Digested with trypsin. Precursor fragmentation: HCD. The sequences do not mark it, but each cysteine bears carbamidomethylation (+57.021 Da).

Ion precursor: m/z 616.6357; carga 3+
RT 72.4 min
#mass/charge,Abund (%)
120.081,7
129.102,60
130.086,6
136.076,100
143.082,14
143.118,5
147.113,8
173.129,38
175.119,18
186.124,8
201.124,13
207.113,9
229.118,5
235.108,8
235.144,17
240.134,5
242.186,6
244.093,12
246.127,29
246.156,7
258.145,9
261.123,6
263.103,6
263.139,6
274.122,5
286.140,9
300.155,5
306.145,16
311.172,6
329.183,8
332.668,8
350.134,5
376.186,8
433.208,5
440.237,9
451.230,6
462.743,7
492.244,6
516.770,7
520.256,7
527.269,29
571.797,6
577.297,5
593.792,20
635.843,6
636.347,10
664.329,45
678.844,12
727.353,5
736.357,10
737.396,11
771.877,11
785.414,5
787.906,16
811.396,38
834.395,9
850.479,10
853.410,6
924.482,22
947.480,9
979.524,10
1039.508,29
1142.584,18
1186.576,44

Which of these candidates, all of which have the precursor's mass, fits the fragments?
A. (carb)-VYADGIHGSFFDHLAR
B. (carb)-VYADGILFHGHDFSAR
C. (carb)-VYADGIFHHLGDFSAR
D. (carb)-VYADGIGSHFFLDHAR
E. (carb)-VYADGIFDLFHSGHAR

E; (carb)-VYADGIFDLFHSGHAR. Series b and y, matched ions: 10 for A, 10 for B, 12 for C, 10 for D and 19 for E.

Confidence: 0.99
Interpreted peaks:
* 120.08 = F immonium
* 136.08 = Y immonium
* 143.08 = b1
* 175.12 = y1
* 201.12 = int DL-CO
* 207.11 = int YA-CO
* 229.12 = int DL
* 235.11 = int YA
* 244.09 = int ADG
* 246.16 = y2
* 263.10 = int FD
* 286.14 = int DGI
* 306.15 = b2
* 332.67 = y6^2
* 350.13 = int YAD
* 376.19 = int IFD
* 433.21 = int DGIF
* 440.24 = y4
* 462.74 = y8^2
* 520.26 = y9^2
* 527.27 = y5
* 593.79 = y10^2
* 664.33 = y6
* 678.84 = y12^2
* 727.35 = y13-H2O^2
* 736.36 = y13^2
* 771.88 = y14^2
* 811.40 = y7
* 853.41 = y15^2
* 924.48 = y8
* 1039.51 = y9
* 1186.58 = y10